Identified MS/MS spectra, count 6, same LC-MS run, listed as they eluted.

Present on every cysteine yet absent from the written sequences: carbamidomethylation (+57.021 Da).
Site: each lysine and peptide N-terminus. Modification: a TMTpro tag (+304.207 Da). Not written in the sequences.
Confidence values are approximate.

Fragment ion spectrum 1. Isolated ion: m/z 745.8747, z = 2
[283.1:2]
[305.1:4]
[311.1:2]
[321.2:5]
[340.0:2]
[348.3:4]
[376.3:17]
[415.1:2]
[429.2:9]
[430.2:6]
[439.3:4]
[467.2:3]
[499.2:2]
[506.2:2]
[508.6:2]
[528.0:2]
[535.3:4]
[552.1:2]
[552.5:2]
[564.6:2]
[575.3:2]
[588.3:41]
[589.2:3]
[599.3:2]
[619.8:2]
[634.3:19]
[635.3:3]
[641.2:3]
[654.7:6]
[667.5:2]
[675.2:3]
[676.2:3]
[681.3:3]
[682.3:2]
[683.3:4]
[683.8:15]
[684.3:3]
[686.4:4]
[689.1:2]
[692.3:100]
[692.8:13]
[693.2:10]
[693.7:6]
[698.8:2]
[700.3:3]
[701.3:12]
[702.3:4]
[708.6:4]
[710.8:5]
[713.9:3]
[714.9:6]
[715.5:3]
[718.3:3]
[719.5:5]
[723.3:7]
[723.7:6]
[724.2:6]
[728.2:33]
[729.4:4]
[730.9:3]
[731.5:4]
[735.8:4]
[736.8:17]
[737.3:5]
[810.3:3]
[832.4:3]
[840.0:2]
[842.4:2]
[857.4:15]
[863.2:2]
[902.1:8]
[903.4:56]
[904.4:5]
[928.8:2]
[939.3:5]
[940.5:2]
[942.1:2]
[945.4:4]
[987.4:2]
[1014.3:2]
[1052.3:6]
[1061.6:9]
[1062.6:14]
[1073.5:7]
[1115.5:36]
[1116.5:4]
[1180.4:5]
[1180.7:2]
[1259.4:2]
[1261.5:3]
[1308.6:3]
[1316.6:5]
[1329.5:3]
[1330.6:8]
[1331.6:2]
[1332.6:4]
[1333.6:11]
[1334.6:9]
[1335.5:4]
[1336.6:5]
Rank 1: APDGPDATTGER - 0.90
Neutral mass: 1489.735 Da
Labelled peaks: 634.3 [y6]; 903.4 [y9]; 1115.5 [y11]; 376.3 [b1]; 588.3 [b3]; 857.4 [b6]; 1316.6 [b11]; 348.3 [a1]; 736.8 [p-H2O++]; 589.2 [b3 isotope]; 635.3 [y6 isotope]; 904.4 [y9 isotope]; 1116.5 [y11 isotope]

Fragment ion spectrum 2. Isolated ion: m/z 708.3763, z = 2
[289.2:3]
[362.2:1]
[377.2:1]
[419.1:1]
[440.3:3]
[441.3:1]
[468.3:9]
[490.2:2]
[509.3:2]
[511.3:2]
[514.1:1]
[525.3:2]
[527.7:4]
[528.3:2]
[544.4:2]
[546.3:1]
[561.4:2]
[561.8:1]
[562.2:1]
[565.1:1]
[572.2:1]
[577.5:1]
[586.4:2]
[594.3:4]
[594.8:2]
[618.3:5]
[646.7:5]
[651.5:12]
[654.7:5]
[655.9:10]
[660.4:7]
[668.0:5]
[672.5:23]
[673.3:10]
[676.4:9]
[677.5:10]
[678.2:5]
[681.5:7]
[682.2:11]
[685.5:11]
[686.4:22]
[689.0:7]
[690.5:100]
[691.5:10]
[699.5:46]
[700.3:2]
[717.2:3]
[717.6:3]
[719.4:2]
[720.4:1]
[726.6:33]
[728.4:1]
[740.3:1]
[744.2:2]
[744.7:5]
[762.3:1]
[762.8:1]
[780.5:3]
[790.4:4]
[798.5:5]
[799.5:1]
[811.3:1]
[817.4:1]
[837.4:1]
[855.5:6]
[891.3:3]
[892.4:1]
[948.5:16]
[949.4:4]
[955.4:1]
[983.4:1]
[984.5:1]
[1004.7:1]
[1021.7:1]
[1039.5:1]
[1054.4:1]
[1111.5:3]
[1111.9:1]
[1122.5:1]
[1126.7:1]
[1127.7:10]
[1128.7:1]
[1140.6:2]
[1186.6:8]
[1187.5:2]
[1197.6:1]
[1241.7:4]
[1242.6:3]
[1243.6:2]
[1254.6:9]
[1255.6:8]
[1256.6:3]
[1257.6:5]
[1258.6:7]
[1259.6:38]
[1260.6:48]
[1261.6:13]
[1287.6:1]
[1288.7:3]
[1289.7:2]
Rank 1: YGTATGPSTTR - 0.90
Neutral mass: 1414.738 Da
Labelled peaks: 618.3 [y6]; 719.4 [y7]; 790.4 [y8]; 891.3 [y9]; 948.5 [y10]; 468.3 [b1]; 798.5 [b5]; 855.5 [b6]; 1241.7 [b10]; 780.5 [b5-H2O]; 440.3 [a1]; 699.5 [p-H2O++]; 720.4 [y7 isotope]; 799.5 [b5 isotope]; 892.4 [y9 isotope]; 949.4 [y10 isotope]; 1242.6 [b10 isotope]

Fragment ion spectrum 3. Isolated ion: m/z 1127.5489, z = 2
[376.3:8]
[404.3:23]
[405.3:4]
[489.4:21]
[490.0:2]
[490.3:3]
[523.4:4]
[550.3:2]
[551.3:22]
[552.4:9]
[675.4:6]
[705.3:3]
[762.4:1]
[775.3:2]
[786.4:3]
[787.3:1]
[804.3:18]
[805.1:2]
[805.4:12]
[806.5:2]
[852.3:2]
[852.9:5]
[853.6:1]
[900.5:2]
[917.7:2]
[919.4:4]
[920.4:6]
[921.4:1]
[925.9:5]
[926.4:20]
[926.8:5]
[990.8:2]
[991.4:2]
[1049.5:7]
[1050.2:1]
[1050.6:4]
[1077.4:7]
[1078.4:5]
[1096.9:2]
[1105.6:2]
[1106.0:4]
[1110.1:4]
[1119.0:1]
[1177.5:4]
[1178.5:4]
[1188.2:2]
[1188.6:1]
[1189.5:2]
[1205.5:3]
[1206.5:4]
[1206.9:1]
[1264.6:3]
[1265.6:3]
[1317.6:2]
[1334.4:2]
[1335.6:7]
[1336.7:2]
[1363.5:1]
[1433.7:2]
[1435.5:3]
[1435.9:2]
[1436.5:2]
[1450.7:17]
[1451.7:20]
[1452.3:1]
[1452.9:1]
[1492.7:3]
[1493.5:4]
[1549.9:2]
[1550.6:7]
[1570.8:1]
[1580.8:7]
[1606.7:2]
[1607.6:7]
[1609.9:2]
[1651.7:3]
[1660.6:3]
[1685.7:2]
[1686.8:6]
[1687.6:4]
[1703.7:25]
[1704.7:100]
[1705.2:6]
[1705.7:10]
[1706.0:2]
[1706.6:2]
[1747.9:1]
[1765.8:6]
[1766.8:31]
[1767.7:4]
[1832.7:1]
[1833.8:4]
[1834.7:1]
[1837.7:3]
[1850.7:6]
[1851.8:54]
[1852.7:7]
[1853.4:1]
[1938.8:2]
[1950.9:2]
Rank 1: VFPGGGTEQSADEADATAAR - 0.99
Neutral mass: 2253.083 Da
Labelled peaks: 489.4 [y5]; 675.4 [y7]; 804.3 [y8]; 919.4 [y9]; 1077.4 [y11]; 1205.5 [y12]; 1435.5 [y14]; 1492.7 [y15]; 1606.7 [y17]; 1703.7 [y18]; 852.3 [y18++]; 1850.7 [y19]; 926.4 [y19++]; 404.3 [b1]; 551.3 [b2]; 705.3 [b4]; 920.4 [b7]; 1049.5 [b8]; 1177.5 [b9]; 1264.6 [b10]; 1335.6 [b11]; 1450.7 [b12]; 1765.8 [b15]; 786.4 [y8-H2O]; 1685.7 [y18-H2O]; 1833.8 [y19-NH3]; 376.3 [a1]; 523.4 [a2]; 405.3 [b1 isotope]; 552.4 [b2 isotope]; 921.4 [b7 isotope]; 1078.4 [y11 isotope]; 1265.6 [b10 isotope]; 1336.7 [b11 isotope]; 1834.7 [y19-NH3 isotope]

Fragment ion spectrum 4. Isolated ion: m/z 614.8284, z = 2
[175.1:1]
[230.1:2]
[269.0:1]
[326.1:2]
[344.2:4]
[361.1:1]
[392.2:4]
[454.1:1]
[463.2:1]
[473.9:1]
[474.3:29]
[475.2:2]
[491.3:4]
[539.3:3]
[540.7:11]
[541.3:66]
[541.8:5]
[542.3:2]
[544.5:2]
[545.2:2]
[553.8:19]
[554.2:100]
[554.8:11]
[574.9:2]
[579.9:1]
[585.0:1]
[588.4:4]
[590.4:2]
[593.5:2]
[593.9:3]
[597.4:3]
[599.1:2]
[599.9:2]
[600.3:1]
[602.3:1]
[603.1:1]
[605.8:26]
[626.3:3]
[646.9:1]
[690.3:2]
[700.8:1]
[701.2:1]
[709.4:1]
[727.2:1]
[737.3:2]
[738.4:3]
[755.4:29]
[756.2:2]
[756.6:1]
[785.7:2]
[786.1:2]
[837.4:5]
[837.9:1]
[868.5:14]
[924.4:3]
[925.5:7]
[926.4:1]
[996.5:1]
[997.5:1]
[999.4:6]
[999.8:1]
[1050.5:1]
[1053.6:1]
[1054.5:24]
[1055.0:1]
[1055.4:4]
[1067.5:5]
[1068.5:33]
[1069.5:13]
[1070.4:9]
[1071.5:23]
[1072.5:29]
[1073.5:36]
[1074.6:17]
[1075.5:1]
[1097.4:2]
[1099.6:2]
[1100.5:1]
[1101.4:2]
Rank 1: SFSELGER - 0.99
Neutral mass: 1227.642 Da
Labelled peaks: 474.3 [y4]; 837.4 [y7]; 392.2 [b1]; 539.3 [b2]; 626.3 [b3]; 755.4 [b4]; 868.5 [b5]; 925.5 [b6]; 1054.5 [b7]; 344.2 [y3-NH3]; 738.4 [b4-NH3]; 605.8 [p-H2O++]; 475.2 [y4 isotope]; 756.2 [b4 isotope]; 926.4 [b6 isotope]

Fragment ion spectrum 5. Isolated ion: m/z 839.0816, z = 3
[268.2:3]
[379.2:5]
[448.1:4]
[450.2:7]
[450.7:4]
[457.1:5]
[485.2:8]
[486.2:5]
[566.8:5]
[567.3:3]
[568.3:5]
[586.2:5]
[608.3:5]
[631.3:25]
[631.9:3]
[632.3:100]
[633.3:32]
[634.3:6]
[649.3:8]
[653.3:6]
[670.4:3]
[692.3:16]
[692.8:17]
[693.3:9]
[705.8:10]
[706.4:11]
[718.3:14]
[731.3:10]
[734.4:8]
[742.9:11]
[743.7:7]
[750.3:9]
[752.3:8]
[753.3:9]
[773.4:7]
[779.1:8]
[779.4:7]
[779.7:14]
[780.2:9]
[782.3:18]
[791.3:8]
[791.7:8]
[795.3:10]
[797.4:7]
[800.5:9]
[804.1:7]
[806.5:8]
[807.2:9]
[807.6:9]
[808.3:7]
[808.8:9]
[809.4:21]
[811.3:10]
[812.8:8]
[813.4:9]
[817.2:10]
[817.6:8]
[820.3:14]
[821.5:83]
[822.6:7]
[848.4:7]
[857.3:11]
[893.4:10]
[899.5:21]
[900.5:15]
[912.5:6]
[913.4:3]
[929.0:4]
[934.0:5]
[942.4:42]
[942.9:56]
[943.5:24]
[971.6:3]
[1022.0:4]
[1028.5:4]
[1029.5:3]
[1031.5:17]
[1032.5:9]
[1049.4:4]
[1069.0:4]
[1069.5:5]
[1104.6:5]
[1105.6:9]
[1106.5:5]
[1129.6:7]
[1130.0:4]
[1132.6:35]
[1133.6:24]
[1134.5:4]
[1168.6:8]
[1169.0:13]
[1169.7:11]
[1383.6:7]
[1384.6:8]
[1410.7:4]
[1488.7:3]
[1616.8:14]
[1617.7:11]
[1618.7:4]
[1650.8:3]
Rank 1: ADENTPVTPEEEPAVPGVGM[Oxidation]R - 0.90
Neutral mass: 2514.223 Da
Labelled peaks: 379.2 [y3]; 268.2 [y5++]; 632.3 [y6]; 731.3 [y7]; 899.5 [y9]; 450.2 [y9++]; 1028.5 [y10]; 1383.6 [y13]; 692.8 [y13++]; 742.9 [y14++]; 734.4 [b4]; 1031.5 [b7]; 1132.6 [b8]; 1616.8 [b12]; 808.8 [b12++]; 857.3 [b13++]; 942.9 [b15++]; 1069.0 [b18++]; 848.4 [b13-H2O++]; 706.4 [a4]; 1104.6 [a8]; 633.3 [y6 isotope]; 900.5 [y9 isotope]; 1029.5 [y10 isotope]; 1032.5 [b7 isotope]; 1133.6 [b8 isotope]; 1384.6 [y13 isotope]; 1617.7 [b12 isotope]

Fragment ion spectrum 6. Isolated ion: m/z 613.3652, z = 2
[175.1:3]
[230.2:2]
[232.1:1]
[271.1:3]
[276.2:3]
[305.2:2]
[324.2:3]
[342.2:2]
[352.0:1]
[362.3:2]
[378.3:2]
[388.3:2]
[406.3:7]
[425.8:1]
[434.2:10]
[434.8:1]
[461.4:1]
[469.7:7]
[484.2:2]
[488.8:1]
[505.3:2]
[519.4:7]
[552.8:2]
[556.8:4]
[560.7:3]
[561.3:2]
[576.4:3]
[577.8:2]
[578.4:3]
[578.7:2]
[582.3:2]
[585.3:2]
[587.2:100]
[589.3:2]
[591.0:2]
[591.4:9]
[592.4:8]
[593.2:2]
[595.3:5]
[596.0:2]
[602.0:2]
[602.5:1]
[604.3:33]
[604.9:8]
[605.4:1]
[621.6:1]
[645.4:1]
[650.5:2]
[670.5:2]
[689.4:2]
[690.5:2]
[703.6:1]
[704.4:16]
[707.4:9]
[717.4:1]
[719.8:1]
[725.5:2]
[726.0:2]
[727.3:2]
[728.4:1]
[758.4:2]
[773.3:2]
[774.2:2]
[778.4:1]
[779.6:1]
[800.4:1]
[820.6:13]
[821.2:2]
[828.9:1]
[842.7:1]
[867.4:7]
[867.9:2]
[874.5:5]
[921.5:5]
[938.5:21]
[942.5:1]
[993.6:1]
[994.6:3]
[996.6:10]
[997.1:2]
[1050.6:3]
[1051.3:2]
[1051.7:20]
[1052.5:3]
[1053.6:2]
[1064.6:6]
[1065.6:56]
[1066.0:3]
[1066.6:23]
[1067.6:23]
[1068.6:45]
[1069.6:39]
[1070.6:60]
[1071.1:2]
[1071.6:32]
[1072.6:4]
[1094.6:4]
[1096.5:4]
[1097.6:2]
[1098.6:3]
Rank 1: TLGQYALR - 0.99
Neutral mass: 1224.716 Da
Labelled peaks: 175.1 [y1]; 650.5 [y5]; 707.4 [y6]; 820.6 [y7]; 406.3 [b1]; 519.4 [b2]; 576.4 [b3]; 704.4 [b4]; 867.4 [b5]; 938.5 [b6]; 1051.7 [b7]; 271.1 [y2-NH3]; 342.2 [y3-NH3]; 505.3 [y4-NH3]; 921.5 [b6-NH3]; 604.3 [p-H2O++]; 1052.5 [b7 isotope]

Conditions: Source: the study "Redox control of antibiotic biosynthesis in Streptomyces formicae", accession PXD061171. The sample was obtained from Streptomyces formicae. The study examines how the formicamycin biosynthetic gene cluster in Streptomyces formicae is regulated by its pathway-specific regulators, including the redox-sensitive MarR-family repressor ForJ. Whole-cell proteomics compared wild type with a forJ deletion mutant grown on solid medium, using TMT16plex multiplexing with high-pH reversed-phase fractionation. Experimental condition: material: whole-cell biomass; medium: SFM agar; time: 5 days growth. Digestion enzyme: trypsin. The spectra come from Orbitrap Eclipse, and fragmentation was by CID. Fragment m/z values are accurate only to about 0.5.